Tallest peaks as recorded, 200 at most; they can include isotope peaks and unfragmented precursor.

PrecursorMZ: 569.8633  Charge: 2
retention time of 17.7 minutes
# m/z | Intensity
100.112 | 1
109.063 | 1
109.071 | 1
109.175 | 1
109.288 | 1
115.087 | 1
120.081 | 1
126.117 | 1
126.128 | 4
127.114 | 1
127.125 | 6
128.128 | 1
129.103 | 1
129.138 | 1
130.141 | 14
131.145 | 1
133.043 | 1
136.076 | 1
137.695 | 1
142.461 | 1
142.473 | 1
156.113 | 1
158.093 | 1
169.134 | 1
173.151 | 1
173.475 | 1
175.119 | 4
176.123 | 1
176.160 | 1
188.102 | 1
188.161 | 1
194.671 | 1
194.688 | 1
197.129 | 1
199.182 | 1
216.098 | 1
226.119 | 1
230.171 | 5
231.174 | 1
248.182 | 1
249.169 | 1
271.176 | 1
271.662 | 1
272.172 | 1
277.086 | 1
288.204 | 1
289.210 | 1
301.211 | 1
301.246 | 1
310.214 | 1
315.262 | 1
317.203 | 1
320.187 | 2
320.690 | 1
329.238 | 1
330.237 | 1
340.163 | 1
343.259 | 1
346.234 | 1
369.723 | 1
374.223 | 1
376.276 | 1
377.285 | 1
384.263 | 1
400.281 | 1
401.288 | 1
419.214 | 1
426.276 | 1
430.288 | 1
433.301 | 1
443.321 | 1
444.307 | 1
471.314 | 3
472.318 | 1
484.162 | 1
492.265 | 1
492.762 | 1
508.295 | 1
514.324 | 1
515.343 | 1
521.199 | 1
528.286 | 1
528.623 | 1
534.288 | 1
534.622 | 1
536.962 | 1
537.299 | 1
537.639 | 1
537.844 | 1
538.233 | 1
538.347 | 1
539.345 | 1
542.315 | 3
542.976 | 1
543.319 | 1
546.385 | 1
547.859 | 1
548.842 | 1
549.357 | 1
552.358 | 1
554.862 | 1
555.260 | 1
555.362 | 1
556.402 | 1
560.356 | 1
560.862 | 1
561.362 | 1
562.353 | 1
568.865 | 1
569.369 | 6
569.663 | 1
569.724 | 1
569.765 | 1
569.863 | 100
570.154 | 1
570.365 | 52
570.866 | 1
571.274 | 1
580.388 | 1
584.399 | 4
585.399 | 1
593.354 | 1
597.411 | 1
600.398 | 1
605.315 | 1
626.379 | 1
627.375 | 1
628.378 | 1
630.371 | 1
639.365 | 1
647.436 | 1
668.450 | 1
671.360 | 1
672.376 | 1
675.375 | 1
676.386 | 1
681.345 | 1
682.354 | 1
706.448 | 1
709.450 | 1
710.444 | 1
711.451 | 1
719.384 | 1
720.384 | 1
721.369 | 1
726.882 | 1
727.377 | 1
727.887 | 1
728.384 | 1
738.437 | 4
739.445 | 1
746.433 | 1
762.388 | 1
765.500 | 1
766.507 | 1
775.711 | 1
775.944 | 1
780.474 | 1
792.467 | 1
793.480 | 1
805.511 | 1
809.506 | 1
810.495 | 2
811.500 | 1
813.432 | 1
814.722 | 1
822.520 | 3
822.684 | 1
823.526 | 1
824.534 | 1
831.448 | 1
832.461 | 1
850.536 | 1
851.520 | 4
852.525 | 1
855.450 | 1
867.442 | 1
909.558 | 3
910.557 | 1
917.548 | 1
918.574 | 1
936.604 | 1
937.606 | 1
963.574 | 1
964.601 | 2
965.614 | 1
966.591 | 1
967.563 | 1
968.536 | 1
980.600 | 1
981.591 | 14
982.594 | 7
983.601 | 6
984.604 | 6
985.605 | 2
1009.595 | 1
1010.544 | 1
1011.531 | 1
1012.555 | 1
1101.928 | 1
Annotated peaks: 175.119 y1+, 288.204 y2+, 401.288 y3+, 597.411 y5+, 668.450 y6+, 765.500 y7+, 822.520 y8+, 317.203 b1+, 374.223 b2+, 542.315 b4+, 639.365 b5+, 738.437 b6+, 851.520 b7+, 964.601 b8+, 158.093 y1-NH3+, 271.176 y2-NH3+, 384.263 y3-NH3+, 580.388 y5-NH3+, 289.210 a1+, 710.444 a6+, 823.526 a7+, 936.604 a8+, 560.862 precursor-H2O++, 569.863 precursor++, 226.119 int(GPA), 310.214 int(PVL), 230.171 tag ion, 126.117 tag reporter, 126.128 tag reporter, 127.125 tag reporter, 128.128 tag reporter, 129.138 tag reporter, 130.141 tag reporter, 131.145 tag reporter, 176.123 y1+ isotope, 231.174 tag ion isotope, 543.319 b4+ isotope, 561.362 precursor-H2O++ isotope, 570.365 precursor++ isotope, 570.866 precursor++ 2nd isotope, 711.451 a6+ isotope, 739.445 b6+ isotope, 766.507 y7+ isotope, 824.534 a7+ isotope, 852.525 b7+ isotope, 937.606 a8+ isotope
Possible identities:
* [+229.1629]-SGPAPVLIR | 99%
Molecular formula: C49[13C]4H92N13[15N]O13; Calculated monoisotopic mass: 1137.7073 Da; Intensity explained: 68%; Precursor neutral mass: 1137.712 Da; Order taken from the database: none

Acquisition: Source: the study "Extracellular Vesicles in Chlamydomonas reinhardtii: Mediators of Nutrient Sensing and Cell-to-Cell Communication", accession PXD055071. Organism: Chlamydomonas reinhardtii. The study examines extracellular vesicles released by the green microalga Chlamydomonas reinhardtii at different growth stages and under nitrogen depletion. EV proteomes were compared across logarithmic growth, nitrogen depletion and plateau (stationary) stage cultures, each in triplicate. Sample conditions: material: extracellular vesicles from culture medium. The protein sample was treated with trypsin for digestion. Recorded with HCD fragmentation (instrument: Orbitrap Fusion).